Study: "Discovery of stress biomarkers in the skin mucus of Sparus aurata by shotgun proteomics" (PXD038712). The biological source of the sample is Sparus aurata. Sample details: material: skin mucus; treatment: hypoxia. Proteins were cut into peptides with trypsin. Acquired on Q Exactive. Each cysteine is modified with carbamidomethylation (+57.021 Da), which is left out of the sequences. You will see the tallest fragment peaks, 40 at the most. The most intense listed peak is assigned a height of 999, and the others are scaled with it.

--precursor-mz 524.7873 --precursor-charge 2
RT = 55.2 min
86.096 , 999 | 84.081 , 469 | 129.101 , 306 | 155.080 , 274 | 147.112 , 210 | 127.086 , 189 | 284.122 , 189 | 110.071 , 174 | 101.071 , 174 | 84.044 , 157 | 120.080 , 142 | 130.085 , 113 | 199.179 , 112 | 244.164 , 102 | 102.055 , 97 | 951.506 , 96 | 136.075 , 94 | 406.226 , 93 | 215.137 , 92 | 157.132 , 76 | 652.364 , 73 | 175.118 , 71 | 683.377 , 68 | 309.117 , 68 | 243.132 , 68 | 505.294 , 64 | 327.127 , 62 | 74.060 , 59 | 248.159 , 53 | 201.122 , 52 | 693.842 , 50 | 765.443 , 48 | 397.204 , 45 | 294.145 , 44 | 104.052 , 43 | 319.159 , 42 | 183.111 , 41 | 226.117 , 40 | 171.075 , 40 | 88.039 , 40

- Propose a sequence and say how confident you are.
  - PGELFVGTTK	confident

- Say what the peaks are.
  y1 147.112, y2 248.159, y4 406.226, y5 505.294, y6 652.364, y7 765.443, y9 951.506, b2 155.080, b3 284.122, b4 397.204, y1-18 129.101, y1-17 130.085, a2 127.086, int(EL-28) 215.137, int(EL) 243.132, imm. T 74.060, imm. E-18 84.044, imm. K-17 84.081, imm. L/I 86.096, imm. E 102.055, imm. F 120.080

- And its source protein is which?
  EMAP like 2 (EML2, A0A671WED7), residues 498 to 507.